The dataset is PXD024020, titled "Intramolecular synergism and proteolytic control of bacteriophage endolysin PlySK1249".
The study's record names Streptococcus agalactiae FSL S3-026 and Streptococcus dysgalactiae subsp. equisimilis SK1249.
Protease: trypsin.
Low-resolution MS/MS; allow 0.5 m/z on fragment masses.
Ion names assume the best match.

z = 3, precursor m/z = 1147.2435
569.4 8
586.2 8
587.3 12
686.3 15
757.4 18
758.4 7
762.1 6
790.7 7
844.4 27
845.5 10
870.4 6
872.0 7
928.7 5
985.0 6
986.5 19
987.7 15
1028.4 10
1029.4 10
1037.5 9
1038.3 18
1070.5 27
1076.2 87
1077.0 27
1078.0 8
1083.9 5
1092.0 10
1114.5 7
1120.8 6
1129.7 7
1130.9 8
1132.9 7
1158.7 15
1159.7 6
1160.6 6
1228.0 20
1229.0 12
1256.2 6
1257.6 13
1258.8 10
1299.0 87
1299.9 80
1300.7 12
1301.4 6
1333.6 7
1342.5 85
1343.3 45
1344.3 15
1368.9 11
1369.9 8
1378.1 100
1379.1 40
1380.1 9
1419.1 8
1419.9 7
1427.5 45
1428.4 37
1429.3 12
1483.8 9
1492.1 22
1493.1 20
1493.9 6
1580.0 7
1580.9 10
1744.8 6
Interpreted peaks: 586.2 is y4, 587.3 is b5, 686.3 is b6, 757.4 is b7, 758.4 is b7+i, 762.1 is y13(2+), 844.4 is b8, 845.5 is b8+i, 872.0 is y15(2+), 928.7 is y16(2+), 985.0 is y17(2+), 986.5 is y8, 987.7 is y8+i, 1037.5 is y28(3+), 1076.2 is y29(3+), 1092.0 is b20(2+), 1114.5 is y30(3+), 1158.7 is y10, 1159.7 is y10+i, 1228.0 is b23(2+), 1257.6 is y11, 1258.8 is y11+i, 1299.0 is y23(2+), 1342.5 is y24(2+), 1378.1 is b26(2+) or y25(2+), 1427.5 is y26(2+) or b27(2+), 1492.1 is y27(2+), 1580.0 is y14
ID: VDDKEVASPSDLQSLLYGHQVGDSITVTFYR
Chance of being right: 99%
Calculated mass: 3438.6943 Da
Intensity explained: 57%
Bond coverage: 17 of 30
Protein match: Serine protease, DegP/HtrA, do-like (htrA, A0AB38VMM8)
Organism: Streptococcus agalactiae
Observed mass: 3438.709 Da
Stretches of unproven order: P9-S14, H19-Q20, G22-D23, S24-V27, T28-R31